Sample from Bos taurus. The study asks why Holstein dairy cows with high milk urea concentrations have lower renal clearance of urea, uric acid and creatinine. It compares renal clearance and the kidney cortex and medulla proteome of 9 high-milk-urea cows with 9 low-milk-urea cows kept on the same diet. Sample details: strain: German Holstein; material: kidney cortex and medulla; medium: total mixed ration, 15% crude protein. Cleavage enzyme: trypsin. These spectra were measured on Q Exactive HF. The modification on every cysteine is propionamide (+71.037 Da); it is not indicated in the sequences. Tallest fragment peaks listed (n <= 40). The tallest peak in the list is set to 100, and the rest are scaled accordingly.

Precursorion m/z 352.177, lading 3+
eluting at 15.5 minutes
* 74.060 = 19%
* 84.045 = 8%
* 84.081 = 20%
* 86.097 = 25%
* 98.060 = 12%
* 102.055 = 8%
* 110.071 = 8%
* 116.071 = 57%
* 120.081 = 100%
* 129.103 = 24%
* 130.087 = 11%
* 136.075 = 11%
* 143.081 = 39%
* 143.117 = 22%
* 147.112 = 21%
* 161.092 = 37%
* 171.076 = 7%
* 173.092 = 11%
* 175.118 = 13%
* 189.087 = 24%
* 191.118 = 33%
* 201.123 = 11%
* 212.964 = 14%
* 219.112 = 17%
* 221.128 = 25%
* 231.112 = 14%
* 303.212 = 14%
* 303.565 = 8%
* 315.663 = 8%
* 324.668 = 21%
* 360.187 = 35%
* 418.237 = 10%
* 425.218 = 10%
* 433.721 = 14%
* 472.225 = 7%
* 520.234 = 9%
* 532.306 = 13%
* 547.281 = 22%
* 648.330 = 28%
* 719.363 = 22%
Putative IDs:
  STFATEDRK [confident, 99%]
Mods: none | Protein match: Enoyl-CoA hydratase, mitochondrial (ECHS1, Q58DM8) | Protein's organism: Bos taurus
Identified fragments: 147.112 (y1); 74.060 (y1^2); 303.212 (y2); 418.237 (y3); 547.281 (y4); 648.330 (y5); 324.668 (y5^2); 719.363 (y6); 360.187 (y6^2); 433.721 (y7^2); 189.087 (b2); 129.103 (y1-H2O); 130.087 (y1-NH3); 315.663 (y5-H2O^2); 171.076 (b2-H2O); 161.092 (a2); 173.092 (internal AT); 191.118 (internal FA-CO); 219.112 (internal FA); 84.045 (E-H2O immonium); 84.081 (K-NH3 immonium); 102.055 (E immonium); 120.081 (F immonium)